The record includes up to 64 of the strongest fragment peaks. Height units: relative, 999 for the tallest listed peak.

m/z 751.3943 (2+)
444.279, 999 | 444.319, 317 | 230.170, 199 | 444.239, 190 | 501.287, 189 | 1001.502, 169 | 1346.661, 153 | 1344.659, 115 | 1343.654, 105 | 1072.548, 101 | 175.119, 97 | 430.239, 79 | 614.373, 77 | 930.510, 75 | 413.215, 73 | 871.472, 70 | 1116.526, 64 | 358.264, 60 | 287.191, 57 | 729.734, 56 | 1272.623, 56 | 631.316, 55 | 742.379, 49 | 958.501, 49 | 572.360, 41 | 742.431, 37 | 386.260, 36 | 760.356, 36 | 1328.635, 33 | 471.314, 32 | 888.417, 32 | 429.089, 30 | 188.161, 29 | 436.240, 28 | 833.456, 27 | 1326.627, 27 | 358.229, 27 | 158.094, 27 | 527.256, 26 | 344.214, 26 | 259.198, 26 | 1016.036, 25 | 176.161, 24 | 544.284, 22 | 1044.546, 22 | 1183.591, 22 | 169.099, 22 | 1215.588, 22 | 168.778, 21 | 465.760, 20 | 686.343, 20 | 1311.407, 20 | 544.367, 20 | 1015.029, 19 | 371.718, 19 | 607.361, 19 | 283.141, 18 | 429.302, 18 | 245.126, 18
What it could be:
1. [+229.1629]-GVDLQESNPASR (confidence 99%)
Modified residues: a TMT 6/10/11-plex tag on the N-terminus
Elemental formula: C59[13C]4H105N18[15N]O23
Precursor mass error: +0.3 ppm
Matched intensity: 40%
Bonds covered: 9 of 11
Order taken from the database: P9-S11
Ion assignments:
230.170 intact tag
501.287 b3
1001.502 y9
1072.548 b8
175.119 y1
430.239 y4
614.373 b4
930.510 a7
413.215 y4-NH3
871.472 b6
1116.526 y10
358.264 a2
287.191 b1
631.316 y6
958.501 b7
742.431 b5
386.260 b2
760.356 y7
888.417 y8
158.094 y1-NH3
527.256 y5-NH3
259.198 a1
544.284 y5
1044.546 a8
1215.588 y11
283.141 int(NPA)
245.126 y2-NH3

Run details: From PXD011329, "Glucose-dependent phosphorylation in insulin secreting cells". Sample origin: Rattus norvegicus. Sample details: strain: INS-1E; material: cell lysate; medium: Krebs-Ringer bicarbonate HEPES buffer; multiplexed conditions: high glucose 16.7 mM and low glucose 2.5 mM at 5, 30 and 60 min. Enzymatic digestion was performed using trypsin. Acquisition instrument: LTQ Orbitrap Elite.